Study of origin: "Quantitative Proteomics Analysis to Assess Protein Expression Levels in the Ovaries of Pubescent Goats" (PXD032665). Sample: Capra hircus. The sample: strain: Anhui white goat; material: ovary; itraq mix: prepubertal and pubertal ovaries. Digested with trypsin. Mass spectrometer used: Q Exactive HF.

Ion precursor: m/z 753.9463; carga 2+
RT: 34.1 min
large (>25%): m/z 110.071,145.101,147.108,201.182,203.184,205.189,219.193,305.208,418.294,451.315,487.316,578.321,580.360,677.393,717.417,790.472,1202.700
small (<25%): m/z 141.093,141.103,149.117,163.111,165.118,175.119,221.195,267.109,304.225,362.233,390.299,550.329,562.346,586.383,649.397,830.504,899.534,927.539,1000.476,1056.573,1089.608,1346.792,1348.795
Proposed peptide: [iTRAQ8plex]-LC[Carbamidomethyl]VLHEK[iTRAQ8plex], 99%
Mods: an iTRAQ 8-plex tag on the N-terminus, carbamidomethylation on C2 and an iTRAQ 8-plex tag on K7
Elemental formula: C53[13C]14H115N17[15N]2O17S
Monoisotopic mass: 1505.8849 Da
Mass error: -4.6 ppm
Matched intensity: 47%
Neutral mass: 1505.878 Da
Identified fragments:
110.071: immonium H
267.109: HE internal
390.299: a1
418.294: b1
451.315: y1
550.329: a2
562.346: y2-18
578.321: b2
580.360: y2
649.397: a3
677.393: b3
717.417: y3
790.472: b4
830.504: y4
899.534: a5
927.539: b5
1056.573: b6
1089.608: y6